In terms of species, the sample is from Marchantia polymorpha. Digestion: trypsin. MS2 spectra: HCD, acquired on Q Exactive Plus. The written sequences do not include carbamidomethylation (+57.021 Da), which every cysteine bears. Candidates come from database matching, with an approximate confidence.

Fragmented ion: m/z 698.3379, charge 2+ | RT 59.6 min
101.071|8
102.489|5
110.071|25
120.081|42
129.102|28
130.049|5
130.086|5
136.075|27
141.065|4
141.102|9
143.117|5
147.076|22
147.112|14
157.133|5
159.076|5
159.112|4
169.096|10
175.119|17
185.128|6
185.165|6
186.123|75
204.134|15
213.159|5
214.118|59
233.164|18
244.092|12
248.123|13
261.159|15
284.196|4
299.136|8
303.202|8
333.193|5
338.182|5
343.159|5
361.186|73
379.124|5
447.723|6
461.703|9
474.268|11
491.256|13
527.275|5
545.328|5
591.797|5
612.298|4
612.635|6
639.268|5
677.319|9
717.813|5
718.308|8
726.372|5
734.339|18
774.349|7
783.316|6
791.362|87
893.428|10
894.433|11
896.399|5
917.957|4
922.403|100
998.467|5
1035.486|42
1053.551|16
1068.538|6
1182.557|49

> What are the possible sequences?
NVFIMGGGEGSTAR
Match confidence: 99%

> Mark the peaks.
- imm F, 120.081
- y1, 175.119
- a2, 186.123
- b2, 214.118
- int FI-CO, 233.164
- int GGE, 244.092
- int FI, 261.159
- a3, 333.193
- b3, 361.186
- y10^2+, 461.703
- b4, 474.268
- y5, 491.256
- y7, 677.319
- y8, 734.339
- y9, 791.362
- y10, 922.403
- y11, 1035.486
- y12, 1182.557

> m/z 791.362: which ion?
m/z 791.362 corresponds to y9, i.e. the last 9 residues (GGGEGSTAR), charge 1+.

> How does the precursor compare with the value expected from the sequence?
The computed m/z is 698.3379; the error is therefore 0.0 ppm.

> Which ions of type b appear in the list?
b2, b3 and b4.